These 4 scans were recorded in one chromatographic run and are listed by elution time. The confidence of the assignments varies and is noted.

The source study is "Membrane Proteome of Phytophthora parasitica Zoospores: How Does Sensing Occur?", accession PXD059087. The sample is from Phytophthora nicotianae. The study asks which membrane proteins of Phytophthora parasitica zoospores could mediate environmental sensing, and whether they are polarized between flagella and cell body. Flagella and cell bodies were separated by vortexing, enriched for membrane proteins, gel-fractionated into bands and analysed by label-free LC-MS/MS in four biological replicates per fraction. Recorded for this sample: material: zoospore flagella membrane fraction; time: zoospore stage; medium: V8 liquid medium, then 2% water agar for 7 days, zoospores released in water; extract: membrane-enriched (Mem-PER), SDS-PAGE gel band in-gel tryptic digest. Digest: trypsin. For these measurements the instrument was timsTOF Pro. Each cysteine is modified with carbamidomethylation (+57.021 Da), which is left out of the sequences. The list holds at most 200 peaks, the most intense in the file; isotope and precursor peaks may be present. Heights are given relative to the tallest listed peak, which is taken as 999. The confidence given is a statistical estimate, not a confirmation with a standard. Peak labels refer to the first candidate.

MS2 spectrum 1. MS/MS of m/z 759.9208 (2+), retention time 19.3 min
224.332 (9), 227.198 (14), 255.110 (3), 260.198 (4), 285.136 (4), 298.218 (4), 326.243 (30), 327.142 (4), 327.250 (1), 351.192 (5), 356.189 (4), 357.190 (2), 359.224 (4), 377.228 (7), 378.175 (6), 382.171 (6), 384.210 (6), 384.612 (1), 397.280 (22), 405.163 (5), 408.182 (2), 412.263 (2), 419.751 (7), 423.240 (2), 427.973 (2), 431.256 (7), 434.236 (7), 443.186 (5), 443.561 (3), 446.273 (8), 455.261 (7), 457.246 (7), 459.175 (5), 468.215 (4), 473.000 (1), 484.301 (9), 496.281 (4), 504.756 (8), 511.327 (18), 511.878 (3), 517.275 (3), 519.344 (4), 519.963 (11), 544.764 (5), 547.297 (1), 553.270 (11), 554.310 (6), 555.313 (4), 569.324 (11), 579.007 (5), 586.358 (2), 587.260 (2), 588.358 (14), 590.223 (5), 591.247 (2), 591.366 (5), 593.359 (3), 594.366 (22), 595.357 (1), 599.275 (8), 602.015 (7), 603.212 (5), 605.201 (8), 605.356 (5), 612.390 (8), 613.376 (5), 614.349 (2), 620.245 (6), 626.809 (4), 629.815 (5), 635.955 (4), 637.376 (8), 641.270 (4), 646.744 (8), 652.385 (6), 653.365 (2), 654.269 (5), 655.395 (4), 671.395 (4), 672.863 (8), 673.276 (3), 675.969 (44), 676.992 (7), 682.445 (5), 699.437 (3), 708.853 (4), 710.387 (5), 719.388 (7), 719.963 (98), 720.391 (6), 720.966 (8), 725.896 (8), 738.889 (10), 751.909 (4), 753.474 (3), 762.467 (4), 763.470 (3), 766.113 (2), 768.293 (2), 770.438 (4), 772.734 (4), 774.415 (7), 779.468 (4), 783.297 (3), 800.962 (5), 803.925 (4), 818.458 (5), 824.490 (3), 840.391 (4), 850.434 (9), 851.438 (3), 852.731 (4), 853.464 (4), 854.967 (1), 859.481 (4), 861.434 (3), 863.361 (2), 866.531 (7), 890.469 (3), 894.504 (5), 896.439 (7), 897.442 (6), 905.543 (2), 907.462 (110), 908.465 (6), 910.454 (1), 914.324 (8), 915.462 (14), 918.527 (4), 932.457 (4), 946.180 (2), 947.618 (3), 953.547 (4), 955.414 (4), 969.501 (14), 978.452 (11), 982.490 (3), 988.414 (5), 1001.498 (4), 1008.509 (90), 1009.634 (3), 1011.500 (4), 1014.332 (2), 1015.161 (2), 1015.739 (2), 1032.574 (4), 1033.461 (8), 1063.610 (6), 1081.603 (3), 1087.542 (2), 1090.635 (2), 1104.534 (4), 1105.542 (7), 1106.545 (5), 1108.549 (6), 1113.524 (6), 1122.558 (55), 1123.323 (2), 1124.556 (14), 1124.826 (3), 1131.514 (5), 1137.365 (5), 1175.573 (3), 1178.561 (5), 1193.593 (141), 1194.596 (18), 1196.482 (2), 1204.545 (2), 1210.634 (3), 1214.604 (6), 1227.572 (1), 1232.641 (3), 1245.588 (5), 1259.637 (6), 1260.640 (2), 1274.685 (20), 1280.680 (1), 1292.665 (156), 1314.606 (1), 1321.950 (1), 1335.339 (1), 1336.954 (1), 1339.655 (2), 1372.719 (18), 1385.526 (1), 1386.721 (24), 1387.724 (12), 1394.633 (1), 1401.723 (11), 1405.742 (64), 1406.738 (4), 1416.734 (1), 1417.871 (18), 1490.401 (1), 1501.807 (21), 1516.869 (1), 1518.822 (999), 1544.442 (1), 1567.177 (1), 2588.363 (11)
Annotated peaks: 260.198 y2 +IK, 719.388 y6, 850.434 y7 +M, 907.462 y8 +G, 1008.509 y9 +T, 504.756 y9(2+), 1122.558 y10 +N, 1193.593 y11 +A, 1292.665 y12 +V, 1405.742 y13 +L, 326.243 b3 +ILV, 397.280 b4 +A, 511.327 b5 +N, 915.462 b9, 1259.637 b12 +TDK, 1372.719 b13 +I, 586.358 y5-18, 1104.534 y10-18, 1105.542 y10-17, 553.270 y10-17(2+), 1175.573 y11-18, 594.366 b6-18, 595.357 b6-17, 1113.524 b11-18, 1518.822 precursor, 720.391 y6 iso1, 851.438 y7 iso1, 908.465 y8 iso1, 1106.545 y10-17 iso1, 1194.596 y11 iso1, 1260.640 b12 iso1, 1406.738 y13 iso1
Proposed peptide: ILVANTGMDTDKIK
P(correct): 0.99
Runners-up: nothing close
Intensity explained: 66%; Residues whose order the peaks leave open: T10-K12

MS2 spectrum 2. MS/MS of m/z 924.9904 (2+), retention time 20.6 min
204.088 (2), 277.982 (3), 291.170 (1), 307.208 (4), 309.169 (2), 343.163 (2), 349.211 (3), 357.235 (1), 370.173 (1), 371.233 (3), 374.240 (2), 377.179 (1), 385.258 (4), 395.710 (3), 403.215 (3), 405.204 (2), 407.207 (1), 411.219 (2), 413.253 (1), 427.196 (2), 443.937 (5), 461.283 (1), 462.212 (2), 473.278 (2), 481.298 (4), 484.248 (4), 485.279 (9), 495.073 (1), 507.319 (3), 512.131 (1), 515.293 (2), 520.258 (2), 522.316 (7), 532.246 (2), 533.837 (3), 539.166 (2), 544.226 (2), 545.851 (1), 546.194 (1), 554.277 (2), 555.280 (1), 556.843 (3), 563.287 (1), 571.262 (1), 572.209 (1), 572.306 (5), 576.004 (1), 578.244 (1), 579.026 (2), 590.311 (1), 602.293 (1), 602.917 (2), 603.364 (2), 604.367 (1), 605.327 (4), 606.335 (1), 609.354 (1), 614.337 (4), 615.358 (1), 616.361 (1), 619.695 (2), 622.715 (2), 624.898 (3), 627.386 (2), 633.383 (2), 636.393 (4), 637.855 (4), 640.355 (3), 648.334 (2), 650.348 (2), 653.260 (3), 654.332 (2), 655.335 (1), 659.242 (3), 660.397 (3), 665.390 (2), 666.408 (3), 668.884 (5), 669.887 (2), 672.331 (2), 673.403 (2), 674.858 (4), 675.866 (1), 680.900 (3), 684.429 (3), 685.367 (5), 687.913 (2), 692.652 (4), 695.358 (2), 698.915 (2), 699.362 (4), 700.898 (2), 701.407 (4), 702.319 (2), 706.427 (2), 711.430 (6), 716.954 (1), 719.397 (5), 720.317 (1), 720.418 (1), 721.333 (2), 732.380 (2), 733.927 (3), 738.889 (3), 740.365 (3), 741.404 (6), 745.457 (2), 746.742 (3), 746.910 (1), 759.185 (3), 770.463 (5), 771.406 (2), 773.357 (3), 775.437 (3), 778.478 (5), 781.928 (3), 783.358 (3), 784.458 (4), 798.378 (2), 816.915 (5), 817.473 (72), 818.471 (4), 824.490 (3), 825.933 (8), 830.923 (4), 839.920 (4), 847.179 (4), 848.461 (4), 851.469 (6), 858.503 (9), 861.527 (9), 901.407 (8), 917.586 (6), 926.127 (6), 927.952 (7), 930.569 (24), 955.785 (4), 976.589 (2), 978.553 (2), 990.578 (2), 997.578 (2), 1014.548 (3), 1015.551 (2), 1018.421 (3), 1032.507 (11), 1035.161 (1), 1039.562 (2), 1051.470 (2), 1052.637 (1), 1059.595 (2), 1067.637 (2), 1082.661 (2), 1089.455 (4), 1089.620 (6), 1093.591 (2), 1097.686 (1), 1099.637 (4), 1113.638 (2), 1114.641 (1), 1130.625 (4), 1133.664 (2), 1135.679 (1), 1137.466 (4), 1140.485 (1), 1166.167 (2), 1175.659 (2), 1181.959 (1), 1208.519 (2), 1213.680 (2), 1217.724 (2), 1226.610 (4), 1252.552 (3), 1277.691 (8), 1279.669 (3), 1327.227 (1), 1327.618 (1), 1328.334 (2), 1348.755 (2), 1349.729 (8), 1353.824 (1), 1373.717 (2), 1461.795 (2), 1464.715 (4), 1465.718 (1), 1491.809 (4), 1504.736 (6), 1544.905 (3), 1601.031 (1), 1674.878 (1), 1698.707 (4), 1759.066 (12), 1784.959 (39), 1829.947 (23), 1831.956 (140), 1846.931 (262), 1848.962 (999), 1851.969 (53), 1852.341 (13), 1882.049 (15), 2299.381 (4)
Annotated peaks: 385.258 y3 +PIR, 522.316 y4 +H, 720.418 y6 +PT, 817.473 y7 +P, 930.569 y8 +L, 1059.595 y9 +E, 1130.625 y10 +A, 1277.691 y11 +M[Oxidation], 674.858 y12(2+) +A, 1461.795 y13 +I, 781.928 y14(2+) +T, 572.306 b6, 1032.507 b10, 1226.610 b12 +PP, 1464.715 b14 +TH, 1674.878 b16 +PI, 816.915 y15-17(2+), 370.173 b4-18, 484.248 b5-17, 702.319 b7-17, 773.357 b8-17, 901.407 b9-18, 1848.962 precursor, 818.471 y7 iso1, 1465.718 b14 iso1
Proposed peptide: QASTIAM[Oxidation]AELPPTHPIR
P(correct): 0.60
Runners-up: something else (prob. 0.40)

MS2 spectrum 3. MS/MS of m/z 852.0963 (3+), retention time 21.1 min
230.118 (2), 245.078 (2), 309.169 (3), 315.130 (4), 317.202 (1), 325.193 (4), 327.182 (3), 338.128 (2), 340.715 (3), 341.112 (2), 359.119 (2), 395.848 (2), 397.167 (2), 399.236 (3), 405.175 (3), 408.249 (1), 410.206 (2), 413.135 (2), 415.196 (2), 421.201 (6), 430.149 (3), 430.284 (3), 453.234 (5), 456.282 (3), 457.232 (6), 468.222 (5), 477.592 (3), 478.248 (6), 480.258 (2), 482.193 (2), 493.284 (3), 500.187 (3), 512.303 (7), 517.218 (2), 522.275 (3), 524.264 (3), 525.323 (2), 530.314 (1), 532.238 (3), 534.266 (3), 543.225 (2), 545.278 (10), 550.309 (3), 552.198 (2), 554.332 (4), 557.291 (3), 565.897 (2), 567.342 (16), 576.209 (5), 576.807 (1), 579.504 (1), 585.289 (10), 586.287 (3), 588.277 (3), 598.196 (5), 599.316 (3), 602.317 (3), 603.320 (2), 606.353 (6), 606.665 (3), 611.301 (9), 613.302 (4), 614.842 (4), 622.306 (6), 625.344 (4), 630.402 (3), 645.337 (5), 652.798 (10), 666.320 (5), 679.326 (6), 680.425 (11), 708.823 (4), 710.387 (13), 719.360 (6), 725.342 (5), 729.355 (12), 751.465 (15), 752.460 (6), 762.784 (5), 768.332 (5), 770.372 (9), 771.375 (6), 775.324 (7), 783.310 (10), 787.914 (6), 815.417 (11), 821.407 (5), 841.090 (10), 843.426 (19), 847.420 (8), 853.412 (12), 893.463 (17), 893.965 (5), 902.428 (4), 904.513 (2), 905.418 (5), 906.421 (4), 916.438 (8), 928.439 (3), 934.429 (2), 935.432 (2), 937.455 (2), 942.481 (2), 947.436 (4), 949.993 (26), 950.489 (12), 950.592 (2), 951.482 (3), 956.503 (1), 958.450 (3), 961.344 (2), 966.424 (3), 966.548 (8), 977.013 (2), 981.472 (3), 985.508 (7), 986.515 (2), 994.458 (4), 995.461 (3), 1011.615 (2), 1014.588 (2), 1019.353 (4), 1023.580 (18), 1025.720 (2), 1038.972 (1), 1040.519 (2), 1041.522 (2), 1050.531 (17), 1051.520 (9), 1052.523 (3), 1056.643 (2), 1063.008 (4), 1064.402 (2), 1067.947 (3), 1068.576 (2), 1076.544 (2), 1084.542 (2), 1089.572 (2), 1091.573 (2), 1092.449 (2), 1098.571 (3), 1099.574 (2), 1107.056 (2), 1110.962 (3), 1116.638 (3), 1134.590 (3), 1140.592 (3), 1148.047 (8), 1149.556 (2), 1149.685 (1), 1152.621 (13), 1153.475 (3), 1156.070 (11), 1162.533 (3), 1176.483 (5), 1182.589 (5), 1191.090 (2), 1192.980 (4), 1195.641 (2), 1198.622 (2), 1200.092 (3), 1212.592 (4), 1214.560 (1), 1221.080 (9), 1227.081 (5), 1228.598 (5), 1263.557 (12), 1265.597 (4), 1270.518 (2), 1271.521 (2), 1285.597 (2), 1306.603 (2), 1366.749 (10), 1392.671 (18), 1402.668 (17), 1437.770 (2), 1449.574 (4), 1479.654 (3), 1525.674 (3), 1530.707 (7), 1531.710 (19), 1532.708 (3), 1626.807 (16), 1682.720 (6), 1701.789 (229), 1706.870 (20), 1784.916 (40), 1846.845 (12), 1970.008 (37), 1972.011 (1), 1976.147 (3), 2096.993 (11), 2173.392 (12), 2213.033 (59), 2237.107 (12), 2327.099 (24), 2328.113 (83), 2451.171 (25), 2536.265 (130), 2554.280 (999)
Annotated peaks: 430.284 y4, 567.342 y5 +H, 680.425 y6 +L, 340.715 y6(2+), 751.465 y7 +A, 966.548 y9 +NT, 1023.580 y10 +G, 1152.621 y11 +E, 576.807 y11(2+), 1784.916 y17, 949.993 y18(2+) +N, 1970.008 y19 +A, 985.508 y19(2+), 1107.056 y21(2+) +NE, 2328.113 y22 +D, 585.289 b5, 770.372 b7 +AN, 981.472 b9 +PN, 1402.668 b13, 1531.710 b14 +E, 902.428 b17(2+) +GNT, 1063.008 b20(2+) +ALH, 550.309 y5-17, 1134.590 y11-18, 710.387 y14-17(2+), 977.013 y19-17(2+), 1041.522 y20-17(2+), 1156.070 y22-17(2+), 1212.592 y23-17(2+), 1285.597 b12-18, 2554.280 precursor, 586.287 b5 iso1, 771.375 b7 iso1, 950.489 y18(2+) iso1, 1532.708 b14 iso1
Proposed peptide: LLDNEANPNHANVEGNTALHLAAR
P(correct): 0.90
Runners-up: nothing close
Intensity explained: 54%; Residues whose order the peaks leave open: N4-E5, P8-N9, H10-V13, N16-T17, L21-R24

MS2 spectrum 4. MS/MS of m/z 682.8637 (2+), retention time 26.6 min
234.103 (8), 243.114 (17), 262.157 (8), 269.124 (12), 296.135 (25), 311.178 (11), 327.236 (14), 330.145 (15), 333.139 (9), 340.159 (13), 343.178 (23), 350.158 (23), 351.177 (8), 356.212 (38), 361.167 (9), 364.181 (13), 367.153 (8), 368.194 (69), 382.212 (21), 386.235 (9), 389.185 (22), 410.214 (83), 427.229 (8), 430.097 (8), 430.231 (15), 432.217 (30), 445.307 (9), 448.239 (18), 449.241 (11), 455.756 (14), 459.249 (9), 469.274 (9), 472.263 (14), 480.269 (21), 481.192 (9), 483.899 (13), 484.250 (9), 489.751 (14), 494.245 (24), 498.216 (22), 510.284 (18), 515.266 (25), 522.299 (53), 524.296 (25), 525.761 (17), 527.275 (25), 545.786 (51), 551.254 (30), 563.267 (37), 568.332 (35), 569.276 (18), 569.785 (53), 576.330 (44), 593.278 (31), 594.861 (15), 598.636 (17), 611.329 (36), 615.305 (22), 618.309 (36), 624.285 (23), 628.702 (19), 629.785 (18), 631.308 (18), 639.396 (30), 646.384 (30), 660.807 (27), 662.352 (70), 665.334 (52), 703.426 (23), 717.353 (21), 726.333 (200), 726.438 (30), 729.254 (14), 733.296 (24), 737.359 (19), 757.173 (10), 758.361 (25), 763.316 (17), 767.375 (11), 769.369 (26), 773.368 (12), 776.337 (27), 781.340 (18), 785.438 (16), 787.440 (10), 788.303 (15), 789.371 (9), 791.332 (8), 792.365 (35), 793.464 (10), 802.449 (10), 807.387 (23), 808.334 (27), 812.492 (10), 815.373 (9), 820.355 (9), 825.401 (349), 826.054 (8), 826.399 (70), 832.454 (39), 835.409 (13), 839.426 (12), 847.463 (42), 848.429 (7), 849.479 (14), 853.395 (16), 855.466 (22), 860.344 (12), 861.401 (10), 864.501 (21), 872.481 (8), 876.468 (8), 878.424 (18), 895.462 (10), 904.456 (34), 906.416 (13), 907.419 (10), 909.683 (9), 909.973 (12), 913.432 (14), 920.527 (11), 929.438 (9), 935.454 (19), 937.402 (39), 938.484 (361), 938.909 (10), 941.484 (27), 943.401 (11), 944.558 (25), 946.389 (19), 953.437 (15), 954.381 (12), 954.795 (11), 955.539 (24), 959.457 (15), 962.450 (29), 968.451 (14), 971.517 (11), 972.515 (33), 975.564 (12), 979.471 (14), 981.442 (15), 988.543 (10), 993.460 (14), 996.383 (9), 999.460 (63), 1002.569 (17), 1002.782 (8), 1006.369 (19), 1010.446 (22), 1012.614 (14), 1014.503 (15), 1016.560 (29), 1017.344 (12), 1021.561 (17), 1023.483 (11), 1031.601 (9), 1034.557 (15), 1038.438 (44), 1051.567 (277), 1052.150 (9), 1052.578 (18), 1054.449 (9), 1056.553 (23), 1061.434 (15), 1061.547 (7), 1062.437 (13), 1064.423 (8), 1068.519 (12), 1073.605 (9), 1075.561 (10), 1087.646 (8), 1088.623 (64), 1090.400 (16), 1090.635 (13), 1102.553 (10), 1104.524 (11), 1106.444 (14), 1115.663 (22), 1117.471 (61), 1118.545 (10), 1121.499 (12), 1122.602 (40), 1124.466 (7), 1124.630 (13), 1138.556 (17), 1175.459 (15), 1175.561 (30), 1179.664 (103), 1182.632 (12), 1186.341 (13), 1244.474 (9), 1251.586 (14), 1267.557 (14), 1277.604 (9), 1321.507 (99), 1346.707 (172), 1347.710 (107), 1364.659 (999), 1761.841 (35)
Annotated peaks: 448.239 y4, 563.267 y5 +D, 726.333 y6 +Y, 825.401 y7 +V, 938.484 y8 +I, 1051.567 y9 +L, 1122.602 y10 +A, 427.229 b5, 802.449 b8 +IVY, 430.231 y4-18, 807.387 y7-18, 296.135 b4-18, 522.299 b6-18, 449.241 y4 iso1, 826.399 y7 iso1, 1052.578 y9 iso1
Proposed peptide: ANGALIVYDVSDK
P(correct): 0.99
Runners-up: nothing close
Intensity explained: 24%; Residues whose order the peaks leave open: A1-G3, V10-K13